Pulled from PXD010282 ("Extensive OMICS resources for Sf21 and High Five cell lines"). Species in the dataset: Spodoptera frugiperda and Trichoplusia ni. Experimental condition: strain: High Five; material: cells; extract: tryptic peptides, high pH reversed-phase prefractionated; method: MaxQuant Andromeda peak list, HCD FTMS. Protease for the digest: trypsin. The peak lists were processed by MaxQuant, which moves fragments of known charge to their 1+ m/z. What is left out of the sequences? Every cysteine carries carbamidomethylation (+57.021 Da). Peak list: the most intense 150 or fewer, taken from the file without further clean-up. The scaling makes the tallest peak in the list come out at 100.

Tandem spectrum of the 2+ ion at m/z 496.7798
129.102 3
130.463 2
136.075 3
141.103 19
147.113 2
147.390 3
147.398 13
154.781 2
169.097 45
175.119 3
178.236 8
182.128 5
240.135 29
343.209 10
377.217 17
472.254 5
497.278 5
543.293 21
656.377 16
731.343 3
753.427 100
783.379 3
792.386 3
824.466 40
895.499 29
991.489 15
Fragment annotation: a2 = 141.103, b2 = 169.097, y1 = 175.119, b3 = 240.135, y3 = 343.209, y7^2+ = 377.217, y4 = 472.254, y5 = 543.293, y6 = 656.377, y7 = 753.427, y8 = 824.466, y9 = 895.499
Suggested sequence: PAAPLAEAPR
Probability: 99%
Modified residues: none
Molecular formula: C44H73N13O13
Calculated mass: 991.5451 Da
Mass error: -0.0 ppm
Protein's organism: Trichoplusia ni